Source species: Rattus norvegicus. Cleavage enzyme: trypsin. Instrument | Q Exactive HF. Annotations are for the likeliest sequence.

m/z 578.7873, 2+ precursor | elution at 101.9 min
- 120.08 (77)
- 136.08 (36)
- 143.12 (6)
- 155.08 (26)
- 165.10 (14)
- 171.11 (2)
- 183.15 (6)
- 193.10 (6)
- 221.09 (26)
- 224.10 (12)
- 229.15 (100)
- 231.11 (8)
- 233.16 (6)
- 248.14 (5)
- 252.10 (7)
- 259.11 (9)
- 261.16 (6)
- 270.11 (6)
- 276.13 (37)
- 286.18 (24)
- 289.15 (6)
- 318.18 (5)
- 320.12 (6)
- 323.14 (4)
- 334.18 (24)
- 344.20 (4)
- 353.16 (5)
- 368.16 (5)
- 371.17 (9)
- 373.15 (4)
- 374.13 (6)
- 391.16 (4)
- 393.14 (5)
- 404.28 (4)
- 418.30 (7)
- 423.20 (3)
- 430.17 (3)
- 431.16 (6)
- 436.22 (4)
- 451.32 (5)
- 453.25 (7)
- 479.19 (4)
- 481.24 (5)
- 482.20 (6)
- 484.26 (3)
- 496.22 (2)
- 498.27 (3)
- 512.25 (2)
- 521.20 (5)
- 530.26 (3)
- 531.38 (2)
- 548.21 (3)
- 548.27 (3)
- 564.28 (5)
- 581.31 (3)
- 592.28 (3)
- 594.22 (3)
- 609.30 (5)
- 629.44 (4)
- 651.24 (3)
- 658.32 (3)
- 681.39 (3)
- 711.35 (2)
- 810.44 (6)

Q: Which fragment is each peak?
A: 229.15 = y2 | 120.08 = immonium F | 276.13 = int(FQ) | 136.08 = immonium Y | 221.09 = b2 | 155.08 = int(GP) | 334.18 = b3 | 286.18 = y3 | 453.25 = a4 | 320.12 = int(FDG) | 270.11 = int(DGP) | 143.12 = int(GI-CO) | 233.16 = int(IF-CO) | 193.10 = a2 | 261.16 = int(IF) | 609.30 = b5 | 481.24 = b4 | 248.14 = int(FQ-CO) | 318.18 = int(GIF) | 391.16 = int(QFD) | 658.32 = y6-H2O | 592.28 = b5-NH3 | 581.31 = a5 | 423.20 = int(FQF) | 530.26 = y5-H2O | 548.27 = y5 | 171.11 = int(GI)

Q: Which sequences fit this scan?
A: YGIFQFDGPL
Match confidence: 0.99

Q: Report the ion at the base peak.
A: Ion y2 is the peak at m/z 229.15: the last 2 residues (PL), charge 1+.

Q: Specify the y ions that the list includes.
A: y2, y3 and y5.

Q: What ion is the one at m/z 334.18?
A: The peak at m/z 334.18 comes from b3, that is, the first 3 residues (YGI), charge 1+.